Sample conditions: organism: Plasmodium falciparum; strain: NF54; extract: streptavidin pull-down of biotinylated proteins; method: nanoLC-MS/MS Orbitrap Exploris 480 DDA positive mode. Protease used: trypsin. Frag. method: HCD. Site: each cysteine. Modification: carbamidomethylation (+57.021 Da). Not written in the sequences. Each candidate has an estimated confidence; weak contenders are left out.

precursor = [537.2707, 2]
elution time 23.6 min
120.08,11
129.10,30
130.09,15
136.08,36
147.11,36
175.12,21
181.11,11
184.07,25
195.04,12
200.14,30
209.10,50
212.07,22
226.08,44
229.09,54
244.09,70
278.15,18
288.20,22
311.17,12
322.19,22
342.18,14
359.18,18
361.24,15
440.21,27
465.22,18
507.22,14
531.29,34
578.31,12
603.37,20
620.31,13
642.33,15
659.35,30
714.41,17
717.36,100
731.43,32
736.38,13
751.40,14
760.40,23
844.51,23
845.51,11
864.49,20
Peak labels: 129.10 y1-H2O, 130.09 y1-NH3, 147.11 y1, 226.08 b2-H2O, 244.09 b2, 278.15 y2, 359.18 y6++, 440.21 int(PLND), 507.22 y4, 620.31 y5, 717.36 y6
Best hit: ENIPLNDMK (0.99)
Elemental formula: C45H76N12O16S; Theoretical neutral mass: 1072.5223 Da; Precursor mass error: +4.2 ppm; Intensity explained: 38%; Backbone bonds with an ion: 6 of 8; Neutral mass: 1072.527 Da
Probable second peptide in the scan: NNVHIASLTQNEIR [z=3] - 175.12 y1, 229.09 b2, 288.20 y2, 465.22 b4, 531.29 y4, 578.31 b5, 659.35 y5, 736.38 b7, 760.40 y6